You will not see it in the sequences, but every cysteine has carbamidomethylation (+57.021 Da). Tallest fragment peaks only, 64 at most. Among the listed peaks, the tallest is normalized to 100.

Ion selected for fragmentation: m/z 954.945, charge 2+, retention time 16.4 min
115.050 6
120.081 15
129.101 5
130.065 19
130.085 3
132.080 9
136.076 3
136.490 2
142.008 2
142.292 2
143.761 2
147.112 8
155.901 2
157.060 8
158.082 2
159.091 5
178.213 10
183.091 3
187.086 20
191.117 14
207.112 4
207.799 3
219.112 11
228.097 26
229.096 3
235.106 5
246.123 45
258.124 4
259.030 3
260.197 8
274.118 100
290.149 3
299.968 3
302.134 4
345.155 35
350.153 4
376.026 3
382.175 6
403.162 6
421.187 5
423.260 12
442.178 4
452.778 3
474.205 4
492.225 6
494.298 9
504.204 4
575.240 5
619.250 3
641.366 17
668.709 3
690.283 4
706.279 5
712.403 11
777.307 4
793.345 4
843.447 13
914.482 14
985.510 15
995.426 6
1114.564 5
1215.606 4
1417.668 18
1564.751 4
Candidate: SWAFSDTEAAMAFAYLK (99%)
PTMs: none
Elemental formula: C89H125N19O26S
Calculated monoisotopic mass: 1907.8764 Da
Backbone bonds with an ion: 14 of 16
Observed mass: 1907.875 Da
Order not fixed by the main ion series: S1-W2, S5-D6
Peak assignments:
147.112: y1
260.197: y2
423.260: y3
494.298: y4
641.366: y5
712.403: y6
843.447: y7
914.482: y8
985.510: y9
1114.564: y10
1215.606: y11
1417.668: y13
1564.751: y14
274.118: b2
345.155: b3
492.225: b4
129.101: y1-H2O
130.085: y1-NH3
246.123: a2
191.117: int AF-CO
207.112: int FS-CO
219.112: int AF
235.106: int FS
258.124: int WA
290.149: int AFA
302.134: int TEA
350.153: int MAF
382.175: int FAY
403.162: int EAAM
120.081: immonium F
136.076: immonium Y
159.091: immonium W

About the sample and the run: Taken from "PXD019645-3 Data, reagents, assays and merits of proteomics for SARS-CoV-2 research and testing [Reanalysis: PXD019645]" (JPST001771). Sample conditions: material: cells. Cleavage enzyme: trypsin. Analysis was carried out on Orbitrap Fusion Lumos.